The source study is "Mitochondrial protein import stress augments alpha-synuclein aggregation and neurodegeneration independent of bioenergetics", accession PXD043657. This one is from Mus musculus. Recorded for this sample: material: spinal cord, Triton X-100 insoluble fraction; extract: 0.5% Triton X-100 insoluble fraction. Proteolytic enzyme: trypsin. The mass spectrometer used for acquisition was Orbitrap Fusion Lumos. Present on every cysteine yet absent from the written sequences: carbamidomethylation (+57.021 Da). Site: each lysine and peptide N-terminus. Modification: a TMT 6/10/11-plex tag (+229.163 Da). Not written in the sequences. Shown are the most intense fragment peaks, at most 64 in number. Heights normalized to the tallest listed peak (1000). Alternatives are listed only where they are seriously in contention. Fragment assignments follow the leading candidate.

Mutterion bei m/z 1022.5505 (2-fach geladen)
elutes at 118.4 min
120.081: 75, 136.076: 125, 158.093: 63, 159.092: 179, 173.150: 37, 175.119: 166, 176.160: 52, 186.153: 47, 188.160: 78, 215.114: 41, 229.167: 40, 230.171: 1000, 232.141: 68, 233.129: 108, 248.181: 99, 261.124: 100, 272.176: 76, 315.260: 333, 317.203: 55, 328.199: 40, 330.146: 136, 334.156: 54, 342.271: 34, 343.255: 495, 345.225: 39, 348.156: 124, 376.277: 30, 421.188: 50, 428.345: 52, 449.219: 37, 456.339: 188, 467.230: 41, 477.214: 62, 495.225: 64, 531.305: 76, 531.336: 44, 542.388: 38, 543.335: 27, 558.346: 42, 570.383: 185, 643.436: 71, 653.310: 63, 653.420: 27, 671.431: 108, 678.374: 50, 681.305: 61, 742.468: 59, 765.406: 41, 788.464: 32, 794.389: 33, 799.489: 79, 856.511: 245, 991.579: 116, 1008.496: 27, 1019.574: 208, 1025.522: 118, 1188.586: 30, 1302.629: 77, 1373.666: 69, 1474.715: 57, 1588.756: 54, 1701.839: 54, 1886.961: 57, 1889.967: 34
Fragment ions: {"y1 +R": 175.119, "y2 +G": 232.141, "y3 +I": 345.225, "y4 +W": 531.305, "y5 +F": 678.374, "y6 +S": 765.406, "y8 +PY": 1025.522, "y9 +Y": 1188.586, "y11 +GG": 1302.629, "y12 +A": 1373.666, "y13 +T": 1474.715, "y14 +N": 1588.756, "y15 +L": 1701.839, "b1 +L": 343.255, "b2 +L": 456.339, "b3 +N": 570.383, "b4 +T": 671.431, "b5 +A": 742.468, "b6 +G": 799.489, "b7 +G": 856.511, "b8 +Y": 1019.574, "y1-NH3": 158.093, "y2-NH3": 215.114, "y3-NH3": 328.199, "y8-NH3": 1008.496, "b4-H2O": 653.420, "a1": 315.260, "a2": 428.345, "a3": 542.388, "a4": 643.436, "a8": 991.579, "int. YP-CO": 233.129, "int. YP": 261.124, "int. PYS-H2O": 330.146, "int. FW": 334.156, "int. PYS": 348.156, "int. SFW": 421.188, "int. PYSF": 495.225, "int. PYSFW": 681.305, "int. PYSFWI": 794.389, "imm F": 120.081, "imm Y": 136.076, "imm W": 159.092, "whole tag": 230.171}
What it could be:
  LLNTAGGYPYSFWIGR (99%)
Formula: C95[13C]4H143N22[15N]O24
Explained intensity: 85%
Backbone bonds with an ion: 14 of 15
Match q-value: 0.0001
Protein match: Contactin-associated protein 1 (Cntnap1, O54991)
Protein positions: 683-698
Species: Mus musculus
Observed mass: 2043.086 Da
Stretches of unproven order: P9-Y10